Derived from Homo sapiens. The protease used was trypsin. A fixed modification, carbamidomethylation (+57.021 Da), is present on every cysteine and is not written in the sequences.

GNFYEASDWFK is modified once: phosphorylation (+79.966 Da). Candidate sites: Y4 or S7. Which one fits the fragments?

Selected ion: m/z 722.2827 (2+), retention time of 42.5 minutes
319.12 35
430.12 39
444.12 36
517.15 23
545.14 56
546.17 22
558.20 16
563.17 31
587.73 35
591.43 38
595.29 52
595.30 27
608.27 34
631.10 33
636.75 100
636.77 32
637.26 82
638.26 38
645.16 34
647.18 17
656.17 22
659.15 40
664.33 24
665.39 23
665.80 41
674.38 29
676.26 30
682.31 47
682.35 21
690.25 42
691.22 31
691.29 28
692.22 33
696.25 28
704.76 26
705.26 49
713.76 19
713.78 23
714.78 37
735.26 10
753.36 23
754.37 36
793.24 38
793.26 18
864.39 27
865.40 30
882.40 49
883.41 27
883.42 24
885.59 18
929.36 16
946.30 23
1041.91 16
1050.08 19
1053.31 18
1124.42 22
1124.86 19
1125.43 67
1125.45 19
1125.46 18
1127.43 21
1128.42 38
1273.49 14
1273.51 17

The site of modification is Y4; the peptide is GNFY[+79.9663]EASDWFK. The fragment evidence, y5 at 682.31, b5 at 691.22 and y7 at 882.40, agrees with Y4 but not with S7.

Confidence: 99%
Labelled peaks: 444.12 -> int(Y[+79.9663]EA), 545.14 -> b4-NH3, 595.29 -> y4, 636.75 -> y9 2+, 682.31 -> y5, 691.22 -> b5, 713.78 -> precursor-NH3 2+, 753.36 -> y6, 864.39 -> y7-H2O, 865.40 -> y7-H2O isotope, 882.40 -> y7, 946.30 -> b8-H2O, 1125.43 -> y8